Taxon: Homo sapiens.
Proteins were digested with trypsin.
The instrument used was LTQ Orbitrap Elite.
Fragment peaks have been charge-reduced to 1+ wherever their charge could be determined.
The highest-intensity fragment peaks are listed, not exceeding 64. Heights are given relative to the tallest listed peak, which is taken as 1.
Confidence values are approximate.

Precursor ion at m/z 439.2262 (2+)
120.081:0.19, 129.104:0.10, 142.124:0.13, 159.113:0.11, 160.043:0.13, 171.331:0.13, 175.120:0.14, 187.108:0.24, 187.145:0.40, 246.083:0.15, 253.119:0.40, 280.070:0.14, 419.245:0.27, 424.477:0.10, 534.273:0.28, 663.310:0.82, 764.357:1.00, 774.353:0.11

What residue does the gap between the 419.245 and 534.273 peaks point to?
The two peaks differ by 115.028; this matches aspartate (D), residue mass 115.027.

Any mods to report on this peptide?
None to report.

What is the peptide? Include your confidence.
ITEDMLR [99%]

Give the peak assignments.
175.120 y1, 419.245 y3, 534.273 y4, 663.310 y5, 764.357 y6, 187.145 a2

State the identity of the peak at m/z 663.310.
m/z 663.310 is labelled y5, which refers to the last 5 residues (EDMLR), charge 1+.

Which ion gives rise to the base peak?
The peak at m/z 764.357 is assigned to y6, which represents the last 6 residues (TEDMLR), charge 1+.

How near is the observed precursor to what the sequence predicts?
The theoretical value, m/z 439.2260, yields a relative error of +0.4 ppm.